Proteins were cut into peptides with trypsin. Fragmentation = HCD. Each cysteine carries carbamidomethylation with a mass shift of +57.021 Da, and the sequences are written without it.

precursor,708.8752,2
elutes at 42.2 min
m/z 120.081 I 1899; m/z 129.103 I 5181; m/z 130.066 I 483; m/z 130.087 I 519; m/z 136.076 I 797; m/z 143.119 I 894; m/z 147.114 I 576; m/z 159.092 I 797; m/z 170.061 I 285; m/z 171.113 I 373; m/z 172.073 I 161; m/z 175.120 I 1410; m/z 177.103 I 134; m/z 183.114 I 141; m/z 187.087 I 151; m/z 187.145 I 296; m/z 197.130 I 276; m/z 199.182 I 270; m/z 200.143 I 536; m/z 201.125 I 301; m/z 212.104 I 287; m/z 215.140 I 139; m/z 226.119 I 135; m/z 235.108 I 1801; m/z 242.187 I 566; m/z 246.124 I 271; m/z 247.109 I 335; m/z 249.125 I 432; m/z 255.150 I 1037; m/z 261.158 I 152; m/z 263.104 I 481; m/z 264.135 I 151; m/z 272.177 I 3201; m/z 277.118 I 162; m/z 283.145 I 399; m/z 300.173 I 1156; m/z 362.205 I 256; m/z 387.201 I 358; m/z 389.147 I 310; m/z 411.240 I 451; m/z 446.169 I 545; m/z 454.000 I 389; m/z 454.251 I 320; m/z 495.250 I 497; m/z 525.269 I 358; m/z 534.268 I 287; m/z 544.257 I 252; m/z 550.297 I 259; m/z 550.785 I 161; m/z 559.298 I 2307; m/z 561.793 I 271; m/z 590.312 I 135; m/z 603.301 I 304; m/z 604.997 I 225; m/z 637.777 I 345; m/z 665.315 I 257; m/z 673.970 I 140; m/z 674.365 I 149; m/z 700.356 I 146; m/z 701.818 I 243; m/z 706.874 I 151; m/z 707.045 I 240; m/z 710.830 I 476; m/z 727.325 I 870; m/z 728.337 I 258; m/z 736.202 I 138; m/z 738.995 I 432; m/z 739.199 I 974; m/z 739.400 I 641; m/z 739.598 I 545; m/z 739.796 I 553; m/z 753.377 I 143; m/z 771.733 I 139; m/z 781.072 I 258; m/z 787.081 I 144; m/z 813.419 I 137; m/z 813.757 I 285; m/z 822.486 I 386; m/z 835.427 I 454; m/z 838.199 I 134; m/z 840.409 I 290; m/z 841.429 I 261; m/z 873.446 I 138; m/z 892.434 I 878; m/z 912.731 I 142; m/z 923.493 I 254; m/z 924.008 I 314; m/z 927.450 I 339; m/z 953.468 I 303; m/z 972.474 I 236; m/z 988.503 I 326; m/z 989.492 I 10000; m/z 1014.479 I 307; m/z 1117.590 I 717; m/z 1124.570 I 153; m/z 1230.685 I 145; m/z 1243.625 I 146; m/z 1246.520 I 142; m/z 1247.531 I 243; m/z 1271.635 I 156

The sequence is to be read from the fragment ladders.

Since the precursor at m/z 708.8752 has charge 2+, its neutral mass is 1415.736 Da.

From the C-terminus, the y series, with water plus one proton (19.018) as its origin:
y1 175.120: +156.102 = R
y3 387.201: +212.081 = a mass that would fit D + P
y4 534.268: +147.067 = F
y5 665.315: +131.047 = M
y7 835.427: +170.112 = a mass that would fit A + V, or G + L/I
y8 892.434: +57.007 = G
y9 989.492: +97.058 = P
y10 1117.590: +128.098 = K
y11 1230.685: +113.095 = L/I
Remainder from the last y ion to MH+: 186.06 = W

What the steps support is WLKPG[170.112]MF[212.081]R; they leave the rest open. L stands for leucine or isoleucine, which have the same mass.

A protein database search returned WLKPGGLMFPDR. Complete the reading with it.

170.112: GL, 170.106 by calculation
212.081: PD, 212.080 by calculation
Whole peptide: calculated 1415.738 Da, measured 1415.736.

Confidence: confident
Labelled peaks:
120.081  F immonium
143.119  internal GL-CO
159.092  W immonium
171.113  internal GL
175.120  y1
212.104  internal PGG
242.187  internal LK
272.177  a2
300.173  b2
387.201  y3
411.240  b3-NH3
495.250  y9++
534.268  y4
550.297  y10-H2O++
550.785  y10-NH3++
559.298  y10++
603.301  internal PGGLMF
665.315  y5
700.356  parent-NH3++
835.427  y7
892.434  y8
972.474  y9-NH3
989.492  y9
1117.590  y10
1230.685  y11